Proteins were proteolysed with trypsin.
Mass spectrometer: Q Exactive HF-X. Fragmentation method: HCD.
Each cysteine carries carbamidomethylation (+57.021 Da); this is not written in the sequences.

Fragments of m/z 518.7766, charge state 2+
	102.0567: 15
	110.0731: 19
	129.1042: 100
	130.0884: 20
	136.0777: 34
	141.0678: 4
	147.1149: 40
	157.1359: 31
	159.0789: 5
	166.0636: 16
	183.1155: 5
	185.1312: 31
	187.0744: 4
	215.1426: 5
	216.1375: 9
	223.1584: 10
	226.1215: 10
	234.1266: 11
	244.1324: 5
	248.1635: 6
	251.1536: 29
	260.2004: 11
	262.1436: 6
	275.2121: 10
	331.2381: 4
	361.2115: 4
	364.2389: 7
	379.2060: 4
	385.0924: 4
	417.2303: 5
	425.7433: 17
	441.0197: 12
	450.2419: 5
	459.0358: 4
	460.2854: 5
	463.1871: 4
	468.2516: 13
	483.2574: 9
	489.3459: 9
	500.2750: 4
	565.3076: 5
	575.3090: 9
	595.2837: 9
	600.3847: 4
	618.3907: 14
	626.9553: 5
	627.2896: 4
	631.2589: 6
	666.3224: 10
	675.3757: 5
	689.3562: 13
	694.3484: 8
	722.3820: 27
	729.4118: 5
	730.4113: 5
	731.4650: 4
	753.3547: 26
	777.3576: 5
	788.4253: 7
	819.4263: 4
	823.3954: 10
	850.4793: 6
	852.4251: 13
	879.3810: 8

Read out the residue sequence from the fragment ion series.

The precursor ion (m/z 518.7766, charge 2+) has a neutral mass of 1035.539 Da.

Take water plus a proton (19.018) as the start and read the y series from the C-terminus:
y1 147.1149: +128.0971 = K
y2 260.2004: +113.0855 = L/I
y3 331.2381: +71.0377 = A
y4 460.2854: +129.0473 = E
y5 575.3090: +115.0236 = D
y6 722.3820: +147.0730 = F
y7 850.4793: +128.0973 = K
Final y -> MH+: 186.07 = a gap that fits W, or A + D, or E + G (order open)

Here is the b series, read from the N-terminus and starting from a proton (1.007):
b? 187.0744: +186.0671 = a gap that fits W, or A + D, or E + G (order open)
b? 777.3576: +590.2832 = a stretch of undetermined residues
Between the last b ion and the whole peptide (MH+ - H2O): 241.18 = a gap that fits K + L/I (order open)

Together the steps give <gap 186.0671>KFDEALK, with each open stretch written as its mass. I and L are not distinguished.

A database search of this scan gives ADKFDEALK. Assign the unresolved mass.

186.0671 = AD (calculated 186.064)
Its calculated mass is 1035.524 Da, and the precursor gives 1035.539.

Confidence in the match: 0.99
Interpreted peaks:
147.1149  y1
260.2004  y2
331.2381  y3
460.2854  y4
575.3090  y5
722.3820  y6
850.4793  y7
425.7433  y7^2+
483.2574  y8^2+
187.0744  b2
777.3576  b7
129.1042  y1-H2O
130.0884  y1-NH3
417.2303  y7-NH3^2+
159.0789  a2
463.1871  internal-FDEA
102.0567  Imm-E